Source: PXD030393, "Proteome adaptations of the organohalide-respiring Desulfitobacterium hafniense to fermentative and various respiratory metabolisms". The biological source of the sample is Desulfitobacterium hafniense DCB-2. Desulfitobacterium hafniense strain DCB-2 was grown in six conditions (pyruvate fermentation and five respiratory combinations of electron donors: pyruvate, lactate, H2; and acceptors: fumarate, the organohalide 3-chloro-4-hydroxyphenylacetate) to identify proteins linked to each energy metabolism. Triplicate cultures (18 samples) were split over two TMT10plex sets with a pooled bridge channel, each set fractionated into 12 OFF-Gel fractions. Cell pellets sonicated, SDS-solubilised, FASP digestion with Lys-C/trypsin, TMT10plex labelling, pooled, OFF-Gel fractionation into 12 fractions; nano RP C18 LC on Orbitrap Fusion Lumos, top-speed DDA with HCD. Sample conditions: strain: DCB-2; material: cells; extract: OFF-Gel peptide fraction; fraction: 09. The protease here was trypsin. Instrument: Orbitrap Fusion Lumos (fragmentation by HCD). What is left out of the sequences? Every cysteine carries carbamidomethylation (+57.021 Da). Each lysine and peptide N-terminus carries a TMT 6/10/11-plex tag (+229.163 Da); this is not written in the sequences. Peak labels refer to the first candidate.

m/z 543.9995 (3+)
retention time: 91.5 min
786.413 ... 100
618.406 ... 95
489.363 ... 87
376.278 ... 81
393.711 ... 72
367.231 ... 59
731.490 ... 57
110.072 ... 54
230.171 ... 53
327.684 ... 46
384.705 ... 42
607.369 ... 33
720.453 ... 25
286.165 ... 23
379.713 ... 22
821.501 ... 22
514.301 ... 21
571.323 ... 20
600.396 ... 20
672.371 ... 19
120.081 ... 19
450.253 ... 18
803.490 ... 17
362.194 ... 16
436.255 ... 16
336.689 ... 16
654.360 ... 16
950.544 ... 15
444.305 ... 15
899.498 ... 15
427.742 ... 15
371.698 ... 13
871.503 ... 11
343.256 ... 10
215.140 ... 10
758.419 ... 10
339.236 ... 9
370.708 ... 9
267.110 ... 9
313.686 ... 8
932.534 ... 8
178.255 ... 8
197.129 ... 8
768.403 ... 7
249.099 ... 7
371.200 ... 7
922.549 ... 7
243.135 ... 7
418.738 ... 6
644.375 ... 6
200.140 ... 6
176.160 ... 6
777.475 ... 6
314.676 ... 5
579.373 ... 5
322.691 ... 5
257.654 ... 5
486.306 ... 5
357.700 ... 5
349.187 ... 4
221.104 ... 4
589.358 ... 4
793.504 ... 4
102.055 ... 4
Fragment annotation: {"y1 +K": 376.278, "y2 +L": 489.363, "y3 +E": 618.406, "y4 +L": 731.490, "b1 +H": 367.231, "b2 +F": 514.301, "b2^2": 257.654, "b3 +G": 571.323, "b3^2": 286.165, "b4 +T": 672.371, "b4^2": 336.689, "b5 +N": 786.413, "b5^2": 393.711, "b6 +I": 899.498, "b6^2": 450.253, "y3-H2O": 600.396, "b4-H2O": 654.360, "b4-H2O^2": 327.684, "b5-H2O": 768.403, "b5-H2O^2": 384.705, "a1": 339.236, "a2": 486.306, "a4": 644.375, "a5": 758.419, "a6": 871.503, "internal-LE-CO": 215.140, "internal-LE": 243.135, "Imm-E": 102.055, "Imm-H": 110.072, "Imm-F": 120.081, "whole tag": 230.171}
ID: HFGTNILELK (high, 99%)
Mods: only the fixed ones | Molecular formula: C70[13C]8H126N16[15N]2O19 | Calculated mass: 1628.9656 Da | Explained intensity: 74% | Source protein: Nucleotidase (Dhaf_0800, B8FWX7) | Protein positions: 25-34 | Protein's organism: Desulfitobacterium hafniense